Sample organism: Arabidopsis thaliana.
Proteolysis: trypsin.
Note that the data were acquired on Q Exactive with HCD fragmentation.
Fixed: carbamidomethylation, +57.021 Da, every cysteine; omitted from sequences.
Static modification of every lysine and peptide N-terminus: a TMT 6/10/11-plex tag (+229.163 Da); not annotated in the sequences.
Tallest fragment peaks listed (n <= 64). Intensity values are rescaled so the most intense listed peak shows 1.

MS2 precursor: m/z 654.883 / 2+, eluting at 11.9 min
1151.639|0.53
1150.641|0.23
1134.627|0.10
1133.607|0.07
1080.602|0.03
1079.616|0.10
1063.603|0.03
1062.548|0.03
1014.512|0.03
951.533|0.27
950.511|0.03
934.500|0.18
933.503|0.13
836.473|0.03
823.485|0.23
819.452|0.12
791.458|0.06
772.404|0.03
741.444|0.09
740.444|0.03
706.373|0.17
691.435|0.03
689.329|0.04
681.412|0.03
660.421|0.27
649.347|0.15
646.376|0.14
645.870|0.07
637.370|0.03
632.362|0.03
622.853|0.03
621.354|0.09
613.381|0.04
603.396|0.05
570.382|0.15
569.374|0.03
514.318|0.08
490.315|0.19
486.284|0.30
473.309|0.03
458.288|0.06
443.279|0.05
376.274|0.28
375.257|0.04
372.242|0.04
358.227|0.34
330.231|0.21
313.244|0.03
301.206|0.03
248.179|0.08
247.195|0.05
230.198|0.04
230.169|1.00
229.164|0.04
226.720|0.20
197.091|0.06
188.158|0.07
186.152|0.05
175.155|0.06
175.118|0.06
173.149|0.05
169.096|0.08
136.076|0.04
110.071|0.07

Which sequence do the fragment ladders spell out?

Since the precursor at m/z 654.883 has charge 2+, its neutral mass is 1307.751 Da.

y series from the C-terminal end, starting value H2O + H+ (19.018):
y1 376.274: +357.256 = K(+229.16)
y2 490.315: +114.041 = N
y3 603.396: +113.081 = L/I
y4 660.421: +57.025 = G
y5 823.485: +163.064 = Y
y6 951.533: +128.048 = Q
From the last y ion to the intact peptide (MH+): 357.23 = Q with the terminal +229.16

b series, reading in from the N-terminus, initial value a proton (1.007):
b1 358.227: +357.220 = Q with the terminal +229.16
b2 486.284: +128.057 = Q
b3 649.347: +163.063 = Y
b4 706.373: +57.026 = G
b5 819.452: +113.079 = L/I
b6 933.503: +114.051 = N
Subtract the last b ion from the whole peptide (MH+, less water): 357.25 = K(+229.16)

The match is the peptide QQYGLNK. Its calculated mass is 1307.760 Da. Note that the steps do not separate L from I.

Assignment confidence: secure, 99%
What each peak is: 136.076 (imm Y), 230.169 (tag ion), 330.231 (a1), 358.227 (b1), 376.274 (y1), 458.288 (a2), 486.284 (b2), 490.315 (y2), 603.396 (y3), 621.354 (a3), 645.870 (parent-H2O++), 646.376 (parent-NH3++), 649.347 (b3), 660.421 (y4), 706.373 (b4), 791.458 (a5), 819.452 (b5), 823.485 (y5), 933.503 (b6), 951.533 (y6)